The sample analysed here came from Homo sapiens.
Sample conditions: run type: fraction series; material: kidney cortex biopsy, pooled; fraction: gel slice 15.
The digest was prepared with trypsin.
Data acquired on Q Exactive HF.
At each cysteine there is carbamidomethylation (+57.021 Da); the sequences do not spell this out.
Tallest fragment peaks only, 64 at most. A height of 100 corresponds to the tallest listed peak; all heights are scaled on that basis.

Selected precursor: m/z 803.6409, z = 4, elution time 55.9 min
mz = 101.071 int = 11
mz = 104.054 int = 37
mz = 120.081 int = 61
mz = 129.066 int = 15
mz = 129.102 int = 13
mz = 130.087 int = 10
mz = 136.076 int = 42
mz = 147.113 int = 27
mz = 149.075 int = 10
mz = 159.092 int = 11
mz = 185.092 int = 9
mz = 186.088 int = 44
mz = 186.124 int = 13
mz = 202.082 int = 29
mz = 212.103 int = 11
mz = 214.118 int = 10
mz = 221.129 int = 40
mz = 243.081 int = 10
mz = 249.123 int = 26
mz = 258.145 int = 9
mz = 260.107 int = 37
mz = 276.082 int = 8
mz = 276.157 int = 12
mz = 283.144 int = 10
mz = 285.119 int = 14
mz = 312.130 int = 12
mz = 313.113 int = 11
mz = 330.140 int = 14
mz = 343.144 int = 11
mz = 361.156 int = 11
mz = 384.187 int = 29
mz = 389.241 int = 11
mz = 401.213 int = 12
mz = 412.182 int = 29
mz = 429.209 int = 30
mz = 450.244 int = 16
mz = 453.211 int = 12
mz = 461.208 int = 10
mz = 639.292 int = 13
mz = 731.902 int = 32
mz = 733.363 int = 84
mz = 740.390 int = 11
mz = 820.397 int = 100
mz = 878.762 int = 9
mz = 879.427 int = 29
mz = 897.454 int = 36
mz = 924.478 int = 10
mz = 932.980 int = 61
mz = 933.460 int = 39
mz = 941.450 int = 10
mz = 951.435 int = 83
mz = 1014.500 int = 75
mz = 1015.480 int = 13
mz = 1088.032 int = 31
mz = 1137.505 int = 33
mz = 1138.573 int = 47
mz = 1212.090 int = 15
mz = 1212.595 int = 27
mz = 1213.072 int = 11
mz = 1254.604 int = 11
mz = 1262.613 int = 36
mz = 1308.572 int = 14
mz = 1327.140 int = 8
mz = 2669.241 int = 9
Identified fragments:
- 147.113: y1 +K
- 276.157: y2 +E
- 389.241: y3 +L
- 731.902: y12++
- 897.454: y15++ +SED
- 932.980: y16++ +A
- 1014.500: y17++ +Y
- 1088.032: y18++ +F
- 1138.573: y19++ +T
- 1212.090: y20++ +F
- 1262.613: y21++ +T
- 129.066: b2 +AG
- 330.140: b4 +SN
- 429.209: b5 +V
- 129.102: y1-H2O
- 130.087: y1-NH3
- 258.145: y2-H2O
- 924.478: y16-NH3++
- 312.130: b4-H2O
- 313.113: b4-NH3
- 412.182: b5-NH3
- 101.071: a2
- 401.213: a5
- 186.124: internal NV-CO
- 202.082: internal SN
- 214.118: internal NV
- 221.129: internal TF-CO
- 249.123: internal TF
- 260.107: internal MQ
- 343.144: internal MQT-H2O
- 361.156: internal MQT
- 104.054: imm(M)
- 120.081: imm(F)
- 136.076: imm(Y)
- 1212.595: y20++ isotope
Suggested sequence: AGSNVMQTFTFYASEDKLENRGNYVLEK
Probability: 0.99
PTMs: none
Chemical formula: C141H215N37O47S
Theoretical neutral mass: 3210.5292 Da
Precursor error: +1.7 ppm
Matched intensity: 57%
Backbone bonds with an ion: 14 of 27
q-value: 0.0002
From protein: Betaine--homocysteine S-methyltransferase 1 (BHMT, Q93088)
Location: 66-93
Protein's organism: Homo sapiens
Observed mass: 3210.534 Da